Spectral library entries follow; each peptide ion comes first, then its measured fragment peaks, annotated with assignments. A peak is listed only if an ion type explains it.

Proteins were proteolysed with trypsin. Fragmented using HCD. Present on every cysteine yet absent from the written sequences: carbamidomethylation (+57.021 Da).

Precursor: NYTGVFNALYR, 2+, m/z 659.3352
Masse 175.120 Int. 200 y1
Masse 250.119 Int. 886 a2
Masse 258.143 Int. 51 internal TGV
Masse 261.088 Int. 152 b2-NH3
Masse 265.118 Int. 56 internal YT
Masse 278.114 Int. 388 b2
Masse 338.184 Int. 59 y2
Masse 361.152 Int. 56 b3-H2O
Masse 379.162 Int. 74 b3
Masse 418.172 Int. 67 b4-H2O
Masse 451.267 Int. 57 y3
Masse 522.305 Int. 105 y4
Masse 636.344 Int. 210 y5
Masse 783.416 Int. 611 y6
Masse 882.490 Int. 161 y7
Masse 939.506 Int. 857 y8
Masse 1040.553 Int. 999 y9
ID confidence: 0.99

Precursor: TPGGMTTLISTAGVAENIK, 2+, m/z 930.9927
Masse 171.113 Int. 251 a2
Masse 187.145 Int. 113 internal TL-CO
Masse 199.108 Int. 138 b2
Masse 201.125 Int. 74 internal IS
Masse 212.104 Int. 108 internal PGG
Masse 215.139 Int. 70 internal TL
Masse 228.135 Int. 95 a3
Masse 256.129 Int. 77 b3
Masse 260.198 Int. 97 y2
Masse 313.150 Int. 176 b4
Masse 343.146 Int. 152 internal PGGM
Masse 374.241 Int. 175 y3
Masse 426.182 Int. 303 b5-H2O
Masse 444.194 Int. 349 b5
Masse 503.285 Int. 157 y4
Masse 527.225 Int. 200 b6-H2O
Masse 545.239 Int. 119 b6
Masse 557.290 Int. 112 y5-NH3
Masse 574.323 Int. 304 y5
Masse 628.277 Int. 146 b7-H2O
Masse 673.389 Int. 76 y6
Masse 730.415 Int. 299 y7
Masse 741.362 Int. 259 b8-H2O
Masse 759.378 Int. 169 b8
Masse 801.445 Int. 165 y8
Masse 872.457 Int. 199 b9
Masse 880.471 Int. 178 y18++
Masse 885.464 Int. 69 y9-NH3
Masse 902.499 Int. 249 y9
Masse 921.985 Int. 137 prec-H2O++
Masse 989.529 Int. 999 y10
Masse 1102.610 Int. 731 y11
Masse 1170.589 Int. 67 b13-H2O
Masse 1188.600 Int. 90 b13
Masse 1215.696 Int. 357 y12
Masse 1316.752 Int. 353 y13
Masse 1417.791 Int. 376 y14
Masse 1548.821 Int. 99 y15
Masse 1662.874 Int. 118 y17
ID confidence: 0.99